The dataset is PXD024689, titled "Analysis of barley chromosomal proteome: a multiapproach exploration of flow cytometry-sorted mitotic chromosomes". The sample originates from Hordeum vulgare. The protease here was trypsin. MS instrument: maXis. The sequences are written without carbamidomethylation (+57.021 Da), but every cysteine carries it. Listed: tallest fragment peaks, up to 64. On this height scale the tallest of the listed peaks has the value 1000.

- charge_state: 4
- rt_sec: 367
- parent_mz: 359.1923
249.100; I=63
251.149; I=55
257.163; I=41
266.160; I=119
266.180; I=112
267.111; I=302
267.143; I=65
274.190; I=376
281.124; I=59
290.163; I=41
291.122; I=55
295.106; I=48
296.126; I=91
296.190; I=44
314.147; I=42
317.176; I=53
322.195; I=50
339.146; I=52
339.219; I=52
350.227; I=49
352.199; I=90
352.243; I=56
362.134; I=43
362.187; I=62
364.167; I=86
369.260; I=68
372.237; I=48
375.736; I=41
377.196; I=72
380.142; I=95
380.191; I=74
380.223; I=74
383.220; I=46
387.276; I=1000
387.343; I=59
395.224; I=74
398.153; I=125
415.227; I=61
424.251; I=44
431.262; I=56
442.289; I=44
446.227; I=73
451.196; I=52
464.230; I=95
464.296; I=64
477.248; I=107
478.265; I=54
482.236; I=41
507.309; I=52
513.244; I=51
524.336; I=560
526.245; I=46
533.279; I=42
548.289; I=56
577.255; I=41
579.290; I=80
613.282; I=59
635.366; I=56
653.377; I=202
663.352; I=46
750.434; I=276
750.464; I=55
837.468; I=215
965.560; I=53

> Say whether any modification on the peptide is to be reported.
No reportable modification.

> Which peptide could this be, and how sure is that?
AMEHKSPEHLVR
Chance of being right: 99%

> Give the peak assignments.
249.100 -> internal EH-H2O; 257.163 -> y2-NH3; 267.111 -> internal EH; 274.190 -> y2; 364.167 -> internal PEH; 380.142 -> internal MEH-H2O; 387.276 -> y3; 398.153 -> internal MEH; 451.196 -> internal SPEH; 477.248 -> internal PEHL; 507.309 -> y4-NH3; 524.336 -> y4; 635.366 -> y5-H2O; 653.377 -> y5; 750.434 -> y6; 837.468 -> y7; 965.560 -> y8